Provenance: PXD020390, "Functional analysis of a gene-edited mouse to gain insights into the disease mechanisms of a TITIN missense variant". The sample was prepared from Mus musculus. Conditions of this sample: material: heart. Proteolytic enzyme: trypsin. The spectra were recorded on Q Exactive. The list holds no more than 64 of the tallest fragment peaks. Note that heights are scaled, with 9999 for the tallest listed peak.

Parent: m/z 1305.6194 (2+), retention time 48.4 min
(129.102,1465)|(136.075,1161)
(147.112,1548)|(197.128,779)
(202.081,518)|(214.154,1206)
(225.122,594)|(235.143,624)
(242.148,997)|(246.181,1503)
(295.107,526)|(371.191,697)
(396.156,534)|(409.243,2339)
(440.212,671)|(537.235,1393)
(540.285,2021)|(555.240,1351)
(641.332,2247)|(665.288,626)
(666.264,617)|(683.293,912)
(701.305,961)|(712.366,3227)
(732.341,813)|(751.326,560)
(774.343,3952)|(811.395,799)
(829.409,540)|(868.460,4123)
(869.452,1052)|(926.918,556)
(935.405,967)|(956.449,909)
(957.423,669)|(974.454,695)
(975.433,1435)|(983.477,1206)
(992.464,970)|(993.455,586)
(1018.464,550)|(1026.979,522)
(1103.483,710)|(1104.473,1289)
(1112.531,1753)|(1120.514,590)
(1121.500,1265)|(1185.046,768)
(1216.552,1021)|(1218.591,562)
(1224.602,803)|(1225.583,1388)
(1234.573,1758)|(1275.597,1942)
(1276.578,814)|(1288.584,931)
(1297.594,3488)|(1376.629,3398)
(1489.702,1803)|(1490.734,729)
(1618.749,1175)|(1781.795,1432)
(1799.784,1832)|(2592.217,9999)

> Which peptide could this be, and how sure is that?
QLENSEKYEITYEDGVATMYVK
Confidence in the match: very strong, 99%
Next best: nothing close

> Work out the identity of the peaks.
* 147.112 = y1
* 246.181 = y2
* 409.243 = y3
* 540.285 = y4
* 641.332 = y5
* 712.366 = y6
* 868.460 = y8
* 983.477 = y9
* 1112.531 = y10
* 1275.597 = y11
* 1376.629 = y12
* 1489.702 = y13
* 1618.749 = y14
* 1781.795 = y15
* 1120.514 = y19²⁺
* 1185.046 = y20²⁺
* 242.148 = b2
* 371.191 = b3
* 701.305 = b6
* 829.409 = b7
* 992.464 = b8
* 1121.500 = b9
* 1234.573 = b10
* 1799.784 = b15
* 129.102 = y1-H2O
* 225.122 = b2-NH3
* 555.240 = b5-NH3
* 683.293 = b6-H2O
* 811.395 = b7-H2O
* 974.454 = b8-H2O
* 975.433 = b8-NH3
* 1103.483 = b9-H2O
* 1104.473 = b9-NH3
* 1026.979 = b18-H2O²⁺
* 214.154 = a2
* 202.081 = internal-NS
* 295.107 = internal-MY
* 396.156 = internal-TMY
* 136.075 = Y immonium